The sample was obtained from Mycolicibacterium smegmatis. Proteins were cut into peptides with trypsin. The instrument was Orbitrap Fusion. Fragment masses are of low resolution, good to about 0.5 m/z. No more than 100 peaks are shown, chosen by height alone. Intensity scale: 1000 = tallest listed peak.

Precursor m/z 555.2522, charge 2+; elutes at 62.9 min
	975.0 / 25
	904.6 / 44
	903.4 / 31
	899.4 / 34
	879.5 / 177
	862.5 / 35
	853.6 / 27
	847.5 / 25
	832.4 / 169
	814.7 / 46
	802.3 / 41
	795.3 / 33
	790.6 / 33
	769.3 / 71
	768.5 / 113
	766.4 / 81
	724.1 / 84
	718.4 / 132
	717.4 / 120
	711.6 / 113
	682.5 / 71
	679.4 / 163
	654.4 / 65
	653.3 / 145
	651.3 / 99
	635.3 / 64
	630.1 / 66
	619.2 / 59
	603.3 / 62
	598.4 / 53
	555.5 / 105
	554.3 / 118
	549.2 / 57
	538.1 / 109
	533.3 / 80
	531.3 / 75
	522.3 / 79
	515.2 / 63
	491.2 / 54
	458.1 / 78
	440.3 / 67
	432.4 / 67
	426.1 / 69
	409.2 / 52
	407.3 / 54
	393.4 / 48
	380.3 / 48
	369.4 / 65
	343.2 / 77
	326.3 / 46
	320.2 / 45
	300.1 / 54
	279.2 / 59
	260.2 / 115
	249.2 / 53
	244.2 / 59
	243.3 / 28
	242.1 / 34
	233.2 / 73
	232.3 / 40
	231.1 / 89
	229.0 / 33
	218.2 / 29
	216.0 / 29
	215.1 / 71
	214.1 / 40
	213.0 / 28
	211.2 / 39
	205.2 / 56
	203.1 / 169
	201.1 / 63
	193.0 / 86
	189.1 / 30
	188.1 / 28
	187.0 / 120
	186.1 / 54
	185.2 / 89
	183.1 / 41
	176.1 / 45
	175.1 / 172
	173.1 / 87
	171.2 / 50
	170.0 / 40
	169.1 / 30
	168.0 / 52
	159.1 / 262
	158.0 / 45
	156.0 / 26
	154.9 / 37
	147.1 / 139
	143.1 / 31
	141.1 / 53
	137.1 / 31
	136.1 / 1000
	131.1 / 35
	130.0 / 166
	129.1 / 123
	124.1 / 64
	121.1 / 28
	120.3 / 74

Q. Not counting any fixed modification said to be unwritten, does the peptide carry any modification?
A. Yes. Modification list: oxidation on M7.

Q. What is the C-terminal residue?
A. Residue: lysine (K).

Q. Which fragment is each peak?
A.
  147.1 y1
  260.2 y2
  407.3 y3
  717.4 y5
  832.4 y6
  129.1 y1-H2O
  130.0 y1-NH3
  538.1 b5-H2O
  136.1 immonium Y

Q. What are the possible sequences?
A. GGYDYFM(+15.99)LK (almost certain, 99%)

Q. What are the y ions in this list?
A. y1, y2, y3, y5 and y6.

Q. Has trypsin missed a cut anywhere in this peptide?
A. No missed cleavages.

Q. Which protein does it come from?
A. Glutamine--fructose-6-phosphate aminotransferase [isomerizing] (glmS, O68956), residues 263 to 271.